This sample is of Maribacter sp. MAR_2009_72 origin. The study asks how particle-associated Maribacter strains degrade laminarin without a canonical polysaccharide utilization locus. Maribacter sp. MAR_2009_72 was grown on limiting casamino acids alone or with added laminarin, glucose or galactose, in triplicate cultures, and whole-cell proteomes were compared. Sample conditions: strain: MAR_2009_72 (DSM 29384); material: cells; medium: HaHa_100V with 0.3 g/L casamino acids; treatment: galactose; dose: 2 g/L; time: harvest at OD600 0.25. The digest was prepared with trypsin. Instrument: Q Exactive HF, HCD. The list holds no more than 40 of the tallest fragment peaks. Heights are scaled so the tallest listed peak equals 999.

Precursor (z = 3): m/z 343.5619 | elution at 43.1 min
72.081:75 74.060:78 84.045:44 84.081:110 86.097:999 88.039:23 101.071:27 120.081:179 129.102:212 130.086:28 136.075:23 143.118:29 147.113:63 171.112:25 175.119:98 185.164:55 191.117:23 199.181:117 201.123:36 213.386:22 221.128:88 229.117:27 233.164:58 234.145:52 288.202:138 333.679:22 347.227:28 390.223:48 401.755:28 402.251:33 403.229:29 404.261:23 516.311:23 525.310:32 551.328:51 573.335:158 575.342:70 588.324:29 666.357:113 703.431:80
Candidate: LIVKDILSK
Confidence: 0.99
Next best: none
Chemical formula: C48H89N11O13 | Monoisotopic mass: 1027.6641 Da | Error: -0.3 ppm | Measured neutral mass: 1027.664 Da | Stretches of unproven order: D5-I6
Fragment assignments:
| m/z | ion |
|---|---|
| 147.11 | y1 |
| 74.06 | y1^2+ |
| 234.15 | y2 |
| 347.23 | y3 |
| 575.34 | y5 |
| 703.43 | y6 |
| 401.76 | y7^2+ |
| 129.10 | y1-18 |
| 130.09 | y1-17 |
| 199.18 | a2 |
| 201.12 | int LS |
| 229.12 | int DI |
| 72.08 | imm(V) |
| 84.08 | imm(K-17) |
| 86.10 | imm(L/I) |
| 88.04 | imm(D) |